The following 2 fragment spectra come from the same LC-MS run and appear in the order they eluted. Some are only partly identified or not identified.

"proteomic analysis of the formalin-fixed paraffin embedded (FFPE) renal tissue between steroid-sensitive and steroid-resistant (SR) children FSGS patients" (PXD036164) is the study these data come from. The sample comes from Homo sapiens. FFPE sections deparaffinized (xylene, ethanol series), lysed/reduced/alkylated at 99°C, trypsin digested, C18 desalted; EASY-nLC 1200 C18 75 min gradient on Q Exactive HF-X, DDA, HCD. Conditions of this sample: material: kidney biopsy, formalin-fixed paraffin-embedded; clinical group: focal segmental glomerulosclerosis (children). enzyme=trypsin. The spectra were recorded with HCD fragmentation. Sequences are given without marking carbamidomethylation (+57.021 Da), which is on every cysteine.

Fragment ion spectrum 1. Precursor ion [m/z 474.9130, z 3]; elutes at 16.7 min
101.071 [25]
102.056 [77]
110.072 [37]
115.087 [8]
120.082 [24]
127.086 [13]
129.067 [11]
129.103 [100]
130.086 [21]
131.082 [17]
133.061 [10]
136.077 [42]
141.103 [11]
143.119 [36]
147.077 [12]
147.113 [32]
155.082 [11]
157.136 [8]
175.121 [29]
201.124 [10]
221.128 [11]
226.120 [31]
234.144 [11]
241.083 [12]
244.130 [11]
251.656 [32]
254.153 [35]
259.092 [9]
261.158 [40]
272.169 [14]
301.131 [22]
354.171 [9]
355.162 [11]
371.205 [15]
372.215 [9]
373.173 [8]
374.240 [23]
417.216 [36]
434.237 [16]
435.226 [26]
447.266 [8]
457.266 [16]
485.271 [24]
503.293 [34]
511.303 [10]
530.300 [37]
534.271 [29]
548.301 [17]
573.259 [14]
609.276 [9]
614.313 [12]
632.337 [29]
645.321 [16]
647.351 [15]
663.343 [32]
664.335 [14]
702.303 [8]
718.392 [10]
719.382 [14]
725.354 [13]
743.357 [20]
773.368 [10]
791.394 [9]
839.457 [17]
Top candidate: EK[Methyl]YIDQEELNK (medium, 70%); else E[Methyl]KYIDQEELNK (very low, 15%)
Same sequence; the site is what is uncertain.
Marked peaks (best match): 147.113 y1; 261.158 y2; 131.082 y2²⁺; 374.240 y3; 632.337 y5; 435.226 b3; 548.301 b4; 663.343 b5; 791.394 b6; 129.103 y1-H2O; 130.086 y1-NH3; 244.130 y2-NH3; 485.271 y4-H2O; 614.313 y5-H2O; 743.357 y6-NH3; 254.153 b2-H2O; 417.216 b3-H2O; 530.300 b4-H2O; 645.321 b5-H2O; 773.368 b6-H2O; 102.056 a1; 241.083 int(EE-H2O); 259.092 int(EE); 101.071 immonium Q; 136.077 immonium Y

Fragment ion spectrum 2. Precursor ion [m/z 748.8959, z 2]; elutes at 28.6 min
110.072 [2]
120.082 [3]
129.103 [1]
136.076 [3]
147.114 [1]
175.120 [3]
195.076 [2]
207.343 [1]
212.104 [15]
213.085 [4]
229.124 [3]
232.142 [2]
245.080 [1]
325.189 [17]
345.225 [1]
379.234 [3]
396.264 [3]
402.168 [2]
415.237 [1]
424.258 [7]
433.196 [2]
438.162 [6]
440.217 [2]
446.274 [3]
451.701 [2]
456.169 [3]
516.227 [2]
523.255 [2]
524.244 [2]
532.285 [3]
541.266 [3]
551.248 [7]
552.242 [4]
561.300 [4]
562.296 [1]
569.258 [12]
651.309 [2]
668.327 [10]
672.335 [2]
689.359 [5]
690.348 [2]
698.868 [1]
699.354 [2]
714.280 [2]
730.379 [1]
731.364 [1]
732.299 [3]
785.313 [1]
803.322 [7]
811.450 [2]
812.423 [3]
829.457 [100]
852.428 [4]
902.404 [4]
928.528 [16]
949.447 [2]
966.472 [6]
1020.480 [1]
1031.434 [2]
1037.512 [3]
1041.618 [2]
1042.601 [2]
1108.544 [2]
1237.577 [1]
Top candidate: EDPNLVPSISNK[Formyl]R (fairly high, 90%)
Modified residues: formylation on K12 | Residues the ladder does not order: E1-D2, P3-N4, P7-S8, S10-K12
Marked peaks: 175.120 y1; 532.285 y4; 829.457 y7; 415.237 y7²⁺; 928.528 y8; 1041.618 y9; 245.080 b2; 456.169 b4; 569.258 b5; 668.327 b6; 852.428 b8; 811.450 y7-H2O; 812.423 y7-NH3; 438.162 b4-H2O; 551.248 b5-H2O; 552.242 b5-NH3; 651.309 b6-NH3; 541.266 a5; 212.104 int(PN); 325.189 int(PNL); 424.258 int(PNLV); 440.217 int(DPNL)